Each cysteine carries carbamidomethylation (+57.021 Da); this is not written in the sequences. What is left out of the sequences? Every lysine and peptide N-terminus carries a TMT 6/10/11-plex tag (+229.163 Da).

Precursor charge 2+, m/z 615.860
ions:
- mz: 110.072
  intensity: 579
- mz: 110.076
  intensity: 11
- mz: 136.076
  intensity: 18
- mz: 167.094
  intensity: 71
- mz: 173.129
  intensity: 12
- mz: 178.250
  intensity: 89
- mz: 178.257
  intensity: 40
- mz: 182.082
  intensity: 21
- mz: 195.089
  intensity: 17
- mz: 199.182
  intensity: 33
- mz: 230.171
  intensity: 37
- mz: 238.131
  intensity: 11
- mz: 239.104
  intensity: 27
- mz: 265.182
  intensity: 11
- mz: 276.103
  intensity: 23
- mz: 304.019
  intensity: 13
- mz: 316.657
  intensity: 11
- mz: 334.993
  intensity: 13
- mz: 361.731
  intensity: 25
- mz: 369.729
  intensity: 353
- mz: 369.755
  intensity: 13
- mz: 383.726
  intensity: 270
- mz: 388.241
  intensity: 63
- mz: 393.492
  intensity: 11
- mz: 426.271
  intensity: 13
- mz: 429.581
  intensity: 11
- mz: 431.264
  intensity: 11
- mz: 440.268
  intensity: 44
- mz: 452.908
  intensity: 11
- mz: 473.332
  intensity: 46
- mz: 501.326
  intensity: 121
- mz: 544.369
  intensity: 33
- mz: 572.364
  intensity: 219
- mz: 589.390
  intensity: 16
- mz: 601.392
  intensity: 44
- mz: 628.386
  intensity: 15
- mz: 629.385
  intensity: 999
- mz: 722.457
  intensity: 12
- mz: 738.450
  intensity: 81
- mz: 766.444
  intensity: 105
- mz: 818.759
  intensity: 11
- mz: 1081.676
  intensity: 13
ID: GTLAGHLLGY (0.99)
Modified residues: only the fixed ones
Formula: C54[13C]4H92N13[15N]O15
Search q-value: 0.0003
Source protein: Penicillin-binding protein 2 (Dhaf_4348, B8FVF1)
Taxon: Desulfitobacterium hafniense
Observed mass: 1229.705 Da
Stretches of unproven order: G1-T2
Peak assignments:
b(5): 629.385
immonium H: 110.072
b(6)^2+: 383.726
b(4): 572.364
b(3): 501.326
b(6): 766.444
a(6): 738.450
int(GH-28): 167.094
b(2): 388.241
a(3): 473.332
a(5): 601.392
b(7)^2+: 440.268
whole tag: 230.171
a(4): 544.369
y(2): 239.104
y(1): 182.082
immonium Y: 136.076
int(GH): 195.089
b(7)-18^2+: 431.264

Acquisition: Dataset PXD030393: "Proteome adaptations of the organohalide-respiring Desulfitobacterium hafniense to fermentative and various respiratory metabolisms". The sample material stems from Desulfitobacterium hafniense DCB-2. Recorded for this sample: strain: DCB-2; material: cells; extract: OFF-Gel peptide fraction; fraction: 09. Protein digestion was performed with trypsin. Measured on Orbitrap Fusion Lumos (HCD).